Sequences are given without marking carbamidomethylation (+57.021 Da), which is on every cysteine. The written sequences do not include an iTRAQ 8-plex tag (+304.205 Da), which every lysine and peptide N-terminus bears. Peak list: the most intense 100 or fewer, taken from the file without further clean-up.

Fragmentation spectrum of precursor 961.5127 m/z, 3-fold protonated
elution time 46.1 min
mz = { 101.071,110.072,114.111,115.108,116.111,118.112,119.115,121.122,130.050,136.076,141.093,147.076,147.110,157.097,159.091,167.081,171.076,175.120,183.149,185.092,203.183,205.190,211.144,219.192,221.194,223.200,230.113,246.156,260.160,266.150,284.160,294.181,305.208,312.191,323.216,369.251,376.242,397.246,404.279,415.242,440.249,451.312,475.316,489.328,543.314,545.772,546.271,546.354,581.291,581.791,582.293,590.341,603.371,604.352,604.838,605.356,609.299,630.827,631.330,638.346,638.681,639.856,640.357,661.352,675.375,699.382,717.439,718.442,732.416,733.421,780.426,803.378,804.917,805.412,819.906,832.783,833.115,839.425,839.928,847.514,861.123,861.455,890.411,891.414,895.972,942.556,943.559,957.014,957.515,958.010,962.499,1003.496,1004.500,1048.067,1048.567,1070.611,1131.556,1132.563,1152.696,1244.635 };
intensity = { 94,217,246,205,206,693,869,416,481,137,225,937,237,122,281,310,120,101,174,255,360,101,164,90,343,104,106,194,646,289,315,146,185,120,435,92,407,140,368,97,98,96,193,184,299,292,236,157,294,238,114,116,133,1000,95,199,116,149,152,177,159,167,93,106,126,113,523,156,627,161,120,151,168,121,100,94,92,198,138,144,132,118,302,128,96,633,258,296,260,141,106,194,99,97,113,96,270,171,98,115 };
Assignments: 119.12 -> reporter ion; 118.11 -> reporter ion; 942.56 -> b7; 732.42 -> b5; 121.12 -> reporter ion; 404.28 -> b1; 890.41 -> y8; 1131.56 -> y10; 943.56 -> b7 iso1; 114.11 -> reporter ion; 110.07 -> Imm-H; 116.11 -> reporter ion; 115.11 -> reporter ion; 246.16 -> y2; 1003.50 -> y9; 475.32 -> b2; 1132.56 -> y10 iso1; 733.42 -> b5 iso1; 546.35 -> b3; 803.38 -> y7; 294.18 -> internal PLT-H2O; 603.37 -> b4; 891.41 -> y8 iso1; 312.19 -> internal PLT; 609.30 -> y5; 1244.64 -> y11; 175.12 -> y1; 1004.50 -> y9 iso1; 1152.70 -> b9; 440.25 -> internal PLTQ; 101.07 -> Imm-Q
Sequence: VAAGEPLPLTQEQIQLSGHSFEAR (99%)
Mods: only the fixed ones | Theoretical neutral mass: 2881.5241 Da | Intensity explained: 34% | Source protein: Methylcrotonoyl-CoA carboxylase (C7M84_019617, A0A423SE92) | Residues: 347-370 | Protein's organism: Penaeus vannamei | Measured neutral mass: 2881.516 Da | Stretches of unproven order: P6-L7, P8-L9, T10-Q13, G18-H19, S20-E22

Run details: The sample was sourced from Penaeus vannamei. Sample conditions: material: hepatopancreas; treatment: white spot syndrome virus infection; time: 12 h post infection. Protease: trypsin. The measurements were made on Q Exactive HF.